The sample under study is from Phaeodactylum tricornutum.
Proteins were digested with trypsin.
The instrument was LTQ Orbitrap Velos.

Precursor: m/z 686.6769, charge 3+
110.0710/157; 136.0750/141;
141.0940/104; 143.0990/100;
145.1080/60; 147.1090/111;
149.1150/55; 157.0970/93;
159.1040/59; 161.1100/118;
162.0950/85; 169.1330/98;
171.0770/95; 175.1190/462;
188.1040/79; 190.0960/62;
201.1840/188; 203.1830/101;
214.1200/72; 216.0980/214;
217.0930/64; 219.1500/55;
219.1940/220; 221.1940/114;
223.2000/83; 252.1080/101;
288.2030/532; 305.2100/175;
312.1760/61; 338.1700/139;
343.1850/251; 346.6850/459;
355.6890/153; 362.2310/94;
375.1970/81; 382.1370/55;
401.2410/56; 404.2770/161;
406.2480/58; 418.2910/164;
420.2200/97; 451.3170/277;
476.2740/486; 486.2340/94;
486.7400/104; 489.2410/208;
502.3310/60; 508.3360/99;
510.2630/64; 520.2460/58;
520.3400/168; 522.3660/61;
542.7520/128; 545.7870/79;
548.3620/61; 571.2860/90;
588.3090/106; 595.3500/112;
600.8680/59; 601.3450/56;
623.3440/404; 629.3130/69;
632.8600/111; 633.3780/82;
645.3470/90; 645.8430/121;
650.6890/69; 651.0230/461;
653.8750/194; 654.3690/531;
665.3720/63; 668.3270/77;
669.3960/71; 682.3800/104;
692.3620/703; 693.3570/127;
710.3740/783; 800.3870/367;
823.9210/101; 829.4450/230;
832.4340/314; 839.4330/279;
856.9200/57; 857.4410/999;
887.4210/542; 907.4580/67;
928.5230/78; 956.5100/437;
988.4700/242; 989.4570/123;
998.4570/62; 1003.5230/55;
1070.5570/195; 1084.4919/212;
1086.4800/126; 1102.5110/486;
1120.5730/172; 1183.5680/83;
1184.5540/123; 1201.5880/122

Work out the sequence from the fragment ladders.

Neutral precursor mass: 2057.009 Da, from m/z 686.6769 at charge 3+.

Reading from the C-terminal end, the y series starts at water plus a proton (19.018):
y1 175.1190: +156.1012 = R
y3 375.1970: +200.0780 = maybe A + E; order not shown
y4 489.2410: +114.0440 = N
y5 588.3090: +99.0680 = V
y7 800.3870: +212.0780 = maybe D + P; order not shown
y8 887.4210: +87.0340 = S
y9 988.4700: +101.0490 = T
y10 1102.5110: +114.0410 = N
y11 1201.5880: +99.0770 = V
End of the y ladder to MH+: 856.43 = an open gap

b ions: N-terminus first, starting mass one proton (1.007):
b1 362.2310: +361.2237 = G with the terminal +304.21
b2 476.2740: +114.0430 = N
b3 623.3440: +147.0700 = F
b4 710.3740: +87.0300 = S
b5 857.4410: +147.0670 = F
b6 956.5100: +99.0690 = V
b7 1070.5570: +114.0470 = N

Sequence with mass gaps: (itraq8)-GNFSFVNTS[212.0780]VN[200.0780]R.

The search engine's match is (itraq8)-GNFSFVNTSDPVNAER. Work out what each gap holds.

Gap 212.0780 -> DP (212.080)
Gap 200.0780 -> AE (200.080)
The peptide's calculated mass is 2057.012 Da.

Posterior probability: 0.99
Ions assigned: {"y1": 175.1190, "y3": 375.1970, "y3++": 188.1040, "y4": 489.2410, "y5": 588.3090, "y6++": 343.1850, "y7": 800.3870, "y8": 887.4210, "y9": 988.4700, "y10": 1102.5110, "y11": 1201.5880, "b1": 362.2310, "b2": 476.2740, "b3": 623.3440, "b4": 710.3740, "b5": 857.4410, "b6": 956.5100, "b7": 1070.5570, "y5-NH3": 571.2860, "y6-NH3": 668.3270, "y10-H2O": 1084.4919, "y10-H2O++": 542.7520, "y11-H2O": 1183.5680, "y11-NH3": 1184.5540, "b4-H2O": 692.3620, "b4-NH3": 693.3570, "b5-H2O": 839.4330, "a3": 595.3500, "a4": 682.3800, "a5": 829.4450, "a6": 928.5230, "internal VN": 214.1200, "internal NT": 216.0980, "intact tag": 305.2100}